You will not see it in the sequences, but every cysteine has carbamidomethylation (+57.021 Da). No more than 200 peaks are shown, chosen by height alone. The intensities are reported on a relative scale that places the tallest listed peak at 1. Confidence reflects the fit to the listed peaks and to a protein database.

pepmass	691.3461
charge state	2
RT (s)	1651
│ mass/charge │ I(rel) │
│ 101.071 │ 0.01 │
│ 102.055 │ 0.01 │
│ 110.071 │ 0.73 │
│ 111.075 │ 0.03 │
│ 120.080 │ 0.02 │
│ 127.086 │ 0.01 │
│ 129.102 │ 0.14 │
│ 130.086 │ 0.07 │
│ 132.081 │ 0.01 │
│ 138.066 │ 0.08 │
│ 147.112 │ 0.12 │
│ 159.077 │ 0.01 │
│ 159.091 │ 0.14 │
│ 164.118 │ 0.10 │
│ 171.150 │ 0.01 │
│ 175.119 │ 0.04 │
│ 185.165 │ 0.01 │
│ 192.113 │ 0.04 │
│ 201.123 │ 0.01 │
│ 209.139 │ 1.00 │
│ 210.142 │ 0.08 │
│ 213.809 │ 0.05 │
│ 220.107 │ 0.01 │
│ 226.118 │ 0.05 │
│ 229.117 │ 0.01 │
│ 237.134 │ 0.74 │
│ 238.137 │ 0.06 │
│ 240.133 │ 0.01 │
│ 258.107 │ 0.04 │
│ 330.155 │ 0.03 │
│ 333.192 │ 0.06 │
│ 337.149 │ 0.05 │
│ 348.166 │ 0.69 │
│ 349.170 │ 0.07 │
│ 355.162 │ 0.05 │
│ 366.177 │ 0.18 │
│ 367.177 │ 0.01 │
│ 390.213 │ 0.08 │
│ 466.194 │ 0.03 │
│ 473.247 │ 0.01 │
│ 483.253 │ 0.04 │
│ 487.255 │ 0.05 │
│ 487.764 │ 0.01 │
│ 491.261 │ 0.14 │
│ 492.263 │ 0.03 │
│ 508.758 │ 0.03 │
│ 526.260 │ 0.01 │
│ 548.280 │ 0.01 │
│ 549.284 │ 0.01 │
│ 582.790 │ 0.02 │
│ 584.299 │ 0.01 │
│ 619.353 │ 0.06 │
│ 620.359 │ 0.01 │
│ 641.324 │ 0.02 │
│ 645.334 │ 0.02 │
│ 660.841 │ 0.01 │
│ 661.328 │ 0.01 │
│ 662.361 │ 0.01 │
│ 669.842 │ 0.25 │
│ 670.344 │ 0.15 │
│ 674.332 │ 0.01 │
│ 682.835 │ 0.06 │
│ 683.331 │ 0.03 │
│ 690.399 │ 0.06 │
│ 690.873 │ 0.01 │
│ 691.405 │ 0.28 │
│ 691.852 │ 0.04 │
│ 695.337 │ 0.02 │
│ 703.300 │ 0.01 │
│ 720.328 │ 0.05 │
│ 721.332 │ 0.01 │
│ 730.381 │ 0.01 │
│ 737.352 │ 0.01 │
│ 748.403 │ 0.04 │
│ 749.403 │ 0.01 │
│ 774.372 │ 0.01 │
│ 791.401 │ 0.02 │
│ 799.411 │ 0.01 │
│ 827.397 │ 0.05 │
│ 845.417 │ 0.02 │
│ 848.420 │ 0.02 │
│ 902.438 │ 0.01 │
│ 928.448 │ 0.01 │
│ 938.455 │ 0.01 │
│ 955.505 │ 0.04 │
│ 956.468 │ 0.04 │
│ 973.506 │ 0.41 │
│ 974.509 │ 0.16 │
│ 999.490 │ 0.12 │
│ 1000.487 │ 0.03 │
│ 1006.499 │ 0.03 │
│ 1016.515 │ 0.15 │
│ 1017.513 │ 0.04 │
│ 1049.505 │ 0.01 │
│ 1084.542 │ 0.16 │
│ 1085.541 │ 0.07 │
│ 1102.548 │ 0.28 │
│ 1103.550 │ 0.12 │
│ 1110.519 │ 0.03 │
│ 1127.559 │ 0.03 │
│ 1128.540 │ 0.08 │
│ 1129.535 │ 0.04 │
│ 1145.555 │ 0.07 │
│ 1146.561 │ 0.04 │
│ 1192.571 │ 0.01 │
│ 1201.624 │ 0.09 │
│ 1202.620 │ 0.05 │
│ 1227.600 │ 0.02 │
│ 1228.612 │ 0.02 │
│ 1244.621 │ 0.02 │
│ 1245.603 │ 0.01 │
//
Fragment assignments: y1 = 147.112, y2 = 333.192, y3 = 390.213, y4 = 491.261, y5 = 662.361, y6 = 791.401, y8 = 1016.515, y8++ = 508.758, y9 = 1145.555, y10 = 1244.621, b2 = 237.134, b3 = 366.177, b6 = 720.328, b9 = 1049.505, y1-H2O = 129.102, y1-NH3 = 130.086, y4-H2O = 473.247, y5-NH3 = 645.334, y6-NH3 = 774.372, y7-NH3 = 902.438, y8-NH3 = 999.490, y9-NH3 = 1128.540, y10-NH3 = 1227.600, b3-H2O = 348.166, b6-NH3 = 703.300, a2 = 209.139, precursor-NH3++ = 682.835, int(TG) = 159.077, int(VE-CO) = 201.123, int(PQ) = 226.118, int(VE) = 229.117, int(QE) = 258.107, int(EPQ-H2O) = 337.149, int(EPQ) = 355.162, int(PQEK[+43.0058]) = 526.260, imm(Q) = 101.071, imm(E) = 102.055, imm(H) = 110.071, imm(W) = 159.091, imm(H) isotope = 111.075, a2 isotope = 210.142, b2 isotope = 238.137, b3-H2O isotope = 349.170, b3 isotope = 367.177, y4 isotope = 492.263, precursor-NH3++ isotope = 683.331, b6 isotope = 721.332, y8-NH3 isotope = 1000.487, y8 isotope = 1017.513, y9-NH3 isotope = 1129.535, y9 isotope = 1146.561, y10-NH3 isotope = 1228.612
Assignment: HVEPQEK[+43.0058]TGWK
Reliability: highly likely
Chemical formula: C61H92N18O19
Calculated monoisotopic mass: 1380.6786 Da
Precursor mass error: -0.7 ppm
Intensity explained: 63%
Backbone bonds with an ion: 9 of 10
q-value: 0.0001
From protein: Thymosin beta (DPMN_113171, A0A9D4KH13)
Location: 57-67
Organism: Dreissena polymorpha

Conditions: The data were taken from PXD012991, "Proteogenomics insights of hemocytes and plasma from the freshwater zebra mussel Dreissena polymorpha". Organism: Dreissena polymorpha. Enzymatic digestion was performed using trypsin. Note that the instrument was Q Exactive.